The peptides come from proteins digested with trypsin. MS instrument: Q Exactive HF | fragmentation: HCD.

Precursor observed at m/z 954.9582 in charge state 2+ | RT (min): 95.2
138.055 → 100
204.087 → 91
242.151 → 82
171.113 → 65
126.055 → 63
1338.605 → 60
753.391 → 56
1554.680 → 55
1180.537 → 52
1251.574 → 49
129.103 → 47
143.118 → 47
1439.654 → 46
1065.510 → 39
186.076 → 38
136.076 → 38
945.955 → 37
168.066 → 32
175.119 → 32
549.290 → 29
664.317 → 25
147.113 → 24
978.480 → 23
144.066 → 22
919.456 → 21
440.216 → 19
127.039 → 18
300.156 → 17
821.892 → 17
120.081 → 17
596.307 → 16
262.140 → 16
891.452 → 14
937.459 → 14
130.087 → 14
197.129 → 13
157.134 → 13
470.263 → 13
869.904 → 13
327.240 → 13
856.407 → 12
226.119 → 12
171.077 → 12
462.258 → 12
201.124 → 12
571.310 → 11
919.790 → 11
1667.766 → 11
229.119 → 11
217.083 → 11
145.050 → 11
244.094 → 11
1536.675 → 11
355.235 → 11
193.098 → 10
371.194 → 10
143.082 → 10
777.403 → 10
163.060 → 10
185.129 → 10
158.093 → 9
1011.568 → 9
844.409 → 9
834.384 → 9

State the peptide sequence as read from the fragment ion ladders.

The precursor appears at m/z 954.9582 with charge 2+; its neutral mass is 1907.902 Da.

From a start of water plus a proton (19.018), the y ions read from the C-terminal end:
y1 147.113: +128.095 = K
y2 262.140: +115.027 = D
y4 462.258: +200.118 = a gap (could be L/I + S, or T + V, in either order)
y5 549.290: +87.032 = S
y6 664.317: +115.027 = D
y7 777.403: +113.086 = L/I
y8 891.452: +114.049 = N
y9 978.480: +87.028 = S
y10 1065.510: +87.030 = S
y11 1180.537: +115.027 = D
y12 1251.574: +71.037 = A
y13 1338.605: +87.031 = S
y14 1439.654: +101.049 = T
y15 1554.680: +115.026 = D
y16 1667.766: +113.086 = L/I
From the last y ion to the whole peptide (MH+): 241.14 = a gap (could be L/I + Q, in either order)

b series (read from the N-terminus; start 1.007, a proton):
b2 171.113: +170.106 = a gap (could be A + V, or G + L/I, in either order)
b3 242.151: +71.038 = A
b4 355.235: +113.084 = L/I
b5 470.263: +115.028 = D
b6 571.310: +101.047 = T
b? 844.409: +273.099 = a gap (could be C(+57.02) + L/I, or S + W, in either order)

That gives <gap 170.106>ALDTSADSSNLDS<gap 200.118>DK; these steps do not settle the rest. Read L as L or I.

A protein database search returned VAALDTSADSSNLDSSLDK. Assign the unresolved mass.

170.106: VA, 170.106 by calculation
200.118: SL, 200.116 by calculation
Total: 1907.896 Da calculated, 1907.902 Da from the precursor.

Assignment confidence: 0.99
Labelled peaks:
m/z 147.113: y1
m/z 262.140: y2
m/z 462.258: y4
m/z 549.290: y5
m/z 664.317: y6
m/z 777.403: y7
m/z 891.452: y8
m/z 978.480: y9
m/z 1065.510: y10
m/z 1180.537: y11
m/z 1251.574: y12
m/z 1338.605: y13
m/z 1439.654: y14
m/z 1554.680: y15
m/z 1667.766: y16
m/z 834.384: y16++
m/z 869.904: y17++
m/z 171.113: b2
m/z 242.151: b3
m/z 355.235: b4
m/z 470.263: b5
m/z 571.310: b6
m/z 844.409: b9
m/z 129.103: y1-H2O
m/z 130.087: y1-NH3
m/z 1536.675: y15-H2O
m/z 143.118: a2
m/z 327.240: a4
m/z 945.955: p-H2O++
m/z 143.082: int AA
m/z 157.134: int AL-CO
m/z 185.129: int AL
m/z 201.124: int SL
m/z 217.083: int DT
m/z 229.119: int LD
m/z 300.156: int ALD
m/z 371.194: int AALD